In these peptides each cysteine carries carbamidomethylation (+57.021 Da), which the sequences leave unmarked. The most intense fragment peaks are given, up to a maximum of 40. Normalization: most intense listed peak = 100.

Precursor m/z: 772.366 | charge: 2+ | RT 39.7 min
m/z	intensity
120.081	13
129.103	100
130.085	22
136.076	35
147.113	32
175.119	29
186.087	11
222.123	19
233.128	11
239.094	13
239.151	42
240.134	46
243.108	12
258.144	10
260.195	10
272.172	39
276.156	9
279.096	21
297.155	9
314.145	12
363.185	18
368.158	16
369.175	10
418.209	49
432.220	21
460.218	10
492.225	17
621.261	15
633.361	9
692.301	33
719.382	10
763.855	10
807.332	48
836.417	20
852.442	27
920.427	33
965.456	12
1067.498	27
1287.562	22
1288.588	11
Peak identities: y1-H2O = 129.103, b7-NH3^2+ = 418.209, y7 = 807.332, b2-NH3 = 240.134, b2-H2O = 239.151, immonium Y = 136.076, y6 = 692.301, y8 = 920.427, y1 = 147.113, y9 = 1067.498, y11 = 1287.562, y1-NH3 = 130.085, y3 = 363.185, y4 = 492.225, internal GYF = 368.158, y5 = 621.261, immonium F = 120.081, b6-H2O = 719.382, y2-H2O = 258.144, precursor-NH3^2+ = 763.855, b4-NH3 = 460.218, y2 = 276.156, b3-NH3 = 297.155
Ranked matches:
1) QKGYFLN[+0.9840]AEESEK: 99%
Modifications: deamidation on N7
Chemical formula: C68H102N16O25
Calculated mass: 1542.7202 Da
Matched intensity: 69%
Backbone bonds with an ion: 10 of 12
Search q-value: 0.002
Stretches of unproven order: Q1-K2, G3-Y4

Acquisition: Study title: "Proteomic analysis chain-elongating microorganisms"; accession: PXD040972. The protease here was trypsin. Mass spectrometer Q Exactive, fragmentation HCD.